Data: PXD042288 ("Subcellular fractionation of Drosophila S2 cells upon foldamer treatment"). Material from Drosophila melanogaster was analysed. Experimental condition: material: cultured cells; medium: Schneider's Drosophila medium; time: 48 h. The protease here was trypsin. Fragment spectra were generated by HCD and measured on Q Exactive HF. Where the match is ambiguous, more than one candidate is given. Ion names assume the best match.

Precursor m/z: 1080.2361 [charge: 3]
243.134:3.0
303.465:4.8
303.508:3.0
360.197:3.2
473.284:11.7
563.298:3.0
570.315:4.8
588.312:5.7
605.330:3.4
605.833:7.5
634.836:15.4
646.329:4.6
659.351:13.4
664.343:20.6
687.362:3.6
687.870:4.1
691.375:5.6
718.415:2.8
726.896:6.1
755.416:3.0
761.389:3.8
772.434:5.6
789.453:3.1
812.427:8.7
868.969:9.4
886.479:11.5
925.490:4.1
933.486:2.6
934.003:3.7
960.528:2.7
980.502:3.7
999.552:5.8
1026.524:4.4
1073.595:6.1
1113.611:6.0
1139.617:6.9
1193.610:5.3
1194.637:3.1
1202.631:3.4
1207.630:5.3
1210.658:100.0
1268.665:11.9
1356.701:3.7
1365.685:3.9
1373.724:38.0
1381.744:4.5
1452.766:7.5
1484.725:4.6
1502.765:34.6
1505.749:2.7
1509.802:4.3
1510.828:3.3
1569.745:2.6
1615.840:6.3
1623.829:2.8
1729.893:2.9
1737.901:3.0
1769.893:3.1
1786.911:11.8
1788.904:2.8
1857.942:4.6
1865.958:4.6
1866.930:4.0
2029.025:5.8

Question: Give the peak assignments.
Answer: 243.134 internal-LE; 360.197 y3; 473.284 y4; 570.315 b11^2; 588.312 y5; 605.330 internal-PPPALE; 605.833 y11^2; 634.836 b12^2; 646.329 b6-H2O; 659.351 y6; 664.343 b6; 687.362 y12^2; 687.870 y12^2 M+1; 691.375 b13^2; 726.896 b14^2; 755.416 b15^2; 761.389 b7; 772.434 y7; 812.427 b16^2; 868.969 b17^2; 886.479 y8; 933.486 b18^2; 999.552 y9; 1026.524 b10; 1113.611 y10; 1139.617 b11; 1193.610 y11-NH3; 1210.658 y11; 1268.665 b12; 1356.701 y12-NH3; 1373.724 y12; 1381.744 b13; 1452.766 b14; 1484.725 y13-H2O; 1502.765 y13; 1509.802 b15; 1615.840 y14; 1623.829 b16; 1729.893 y15; 1769.893 y16-NH3; 1786.911 y16; 1857.942 y17; 1865.958 b18; 2029.025 b19

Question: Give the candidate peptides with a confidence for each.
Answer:
1. TPVTHQPPPALELAGNLEYPNLNIADLNAR (very strong)

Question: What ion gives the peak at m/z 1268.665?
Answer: The annotation at m/z 1268.665 is b12, which stands for the first 12 residues (TPVTHQPPPALE), charge 1+.

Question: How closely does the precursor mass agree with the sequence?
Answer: Using the theoretical m/z of 1080.2334, one obtains an error of +2.5 ppm.

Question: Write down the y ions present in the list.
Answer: y3, y4, y5, y6, y7, y8, y9, y10, y11, y12, y13, y14, y15, y16 and y17.